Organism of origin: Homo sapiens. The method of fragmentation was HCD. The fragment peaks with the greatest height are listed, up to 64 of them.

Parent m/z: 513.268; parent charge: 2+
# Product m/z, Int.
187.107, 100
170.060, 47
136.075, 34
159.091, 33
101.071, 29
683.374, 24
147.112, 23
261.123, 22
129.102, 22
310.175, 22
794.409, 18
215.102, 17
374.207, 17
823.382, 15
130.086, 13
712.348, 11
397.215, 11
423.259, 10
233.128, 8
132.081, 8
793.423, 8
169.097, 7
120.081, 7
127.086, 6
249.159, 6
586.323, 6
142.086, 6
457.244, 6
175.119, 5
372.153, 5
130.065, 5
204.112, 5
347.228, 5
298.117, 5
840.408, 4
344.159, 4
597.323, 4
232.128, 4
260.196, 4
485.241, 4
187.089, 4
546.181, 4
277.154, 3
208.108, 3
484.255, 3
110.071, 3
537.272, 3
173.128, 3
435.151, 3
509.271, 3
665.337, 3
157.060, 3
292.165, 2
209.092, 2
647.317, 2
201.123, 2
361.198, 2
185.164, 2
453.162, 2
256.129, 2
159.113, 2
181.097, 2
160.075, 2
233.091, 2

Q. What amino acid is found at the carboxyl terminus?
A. Lysine, written K.

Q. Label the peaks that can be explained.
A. 147.112: y1, 310.175: y2, 423.259: y3, 586.323: y4, 683.374: y5, 215.102: b2, 129.102: y1-H2O, 130.086: y1-NH3, 292.165: y2-H2O, 794.409: y6-NH3, 187.107: a2, 233.128: PY-CO internal, 249.159: YL-CO internal, 261.123: PY internal, 277.154: YL internal, 374.207: PYL internal, 537.272: PYLY internal, 101.071: immonium Q, 136.075: immonium Y

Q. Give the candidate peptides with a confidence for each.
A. DVQPYLYK (confidence 99%)

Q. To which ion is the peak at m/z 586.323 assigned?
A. The ion observed at m/z 586.323 is y4. It represents the last 4 residues (YLYK), charge 1+.

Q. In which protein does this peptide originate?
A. Autophagy-related protein 101 (ATG101, Q9BSB4), residues 184 to 191.

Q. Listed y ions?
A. y1, y2, y3, y4 and y5.

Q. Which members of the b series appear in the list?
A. b2.